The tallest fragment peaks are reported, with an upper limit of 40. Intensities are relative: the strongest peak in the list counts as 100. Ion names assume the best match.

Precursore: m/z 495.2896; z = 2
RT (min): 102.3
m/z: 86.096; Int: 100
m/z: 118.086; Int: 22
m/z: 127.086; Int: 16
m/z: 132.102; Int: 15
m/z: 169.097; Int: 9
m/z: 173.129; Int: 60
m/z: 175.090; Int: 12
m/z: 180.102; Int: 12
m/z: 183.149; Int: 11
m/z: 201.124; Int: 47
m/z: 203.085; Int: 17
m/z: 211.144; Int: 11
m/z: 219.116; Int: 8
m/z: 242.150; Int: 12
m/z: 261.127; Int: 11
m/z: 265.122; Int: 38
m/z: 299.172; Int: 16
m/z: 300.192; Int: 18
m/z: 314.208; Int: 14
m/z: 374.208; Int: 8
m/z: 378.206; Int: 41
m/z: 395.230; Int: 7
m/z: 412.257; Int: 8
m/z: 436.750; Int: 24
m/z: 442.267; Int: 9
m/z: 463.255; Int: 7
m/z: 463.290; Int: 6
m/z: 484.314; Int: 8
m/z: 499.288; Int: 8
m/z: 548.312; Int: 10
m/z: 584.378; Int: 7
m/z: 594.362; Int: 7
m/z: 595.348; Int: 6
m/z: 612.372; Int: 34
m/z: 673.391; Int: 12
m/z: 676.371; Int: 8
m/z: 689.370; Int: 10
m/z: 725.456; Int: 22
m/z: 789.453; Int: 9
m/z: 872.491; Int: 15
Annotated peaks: 86.096 [L/I immonium]; 118.086 [y1]; 173.129 [a2]; 201.124 [b2]; 242.150 [internal LQ]; 261.127 [internal IM[Oxidation]]; 265.122 [y2]; 299.172 [internal LQG]; 314.208 [b3]; 374.208 [internal IIM[Oxidation]]; 378.206 [y3]; 412.257 [internal LLQG]; 442.267 [b4]; 463.290 [p-CH4SO++]; 484.314 [y5-CH4SO]; 499.288 [b5]; 548.312 [y5]; 584.378 [a6]; 594.362 [b6-H2O]; 595.348 [b6-NH3]; 612.372 [b6]; 676.371 [y6]; 725.456 [b7]; 789.453 [y7]; 872.491 [b8]
Sequence: SLLQGIIM[Oxidation]V (prob. 99%)
Mods: oxidation on M8
Elemental formula: C44H80N10O13S
Monoisotopic mass: 988.5627 Da
Share of listed intensity explained: 73%
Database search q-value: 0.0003
Protein's organism: Homo sapiens
Precursor neutral mass: 988.565 Da
Stretches of unproven order: S1-L2
Probably mixed in: AMLPIYPAI, charge 2, m/z 494.78; its peaks: 132.102 [y1]; 203.085 [b2]; 300.192 [y3]; 463.255 [y4]; 673.391 [y6]; 689.370 [b6]

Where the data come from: Organism(s): Homo sapiens. Recorded for this sample: run type: fraction series; strain: SK-N-MC expressing HLA-A*02:01; material: cells; health: Ewing sarcoma; treatment: interferon gamma; dose: 100 IU/mL; time: 24 h; extract: HLA class I peptides (bb7.2 immunoprecipitation); fraction: 2. The peptides were measured without protease digestion. Mass spectrometer: Orbitrap Fusion. Fragmentation method: HCD.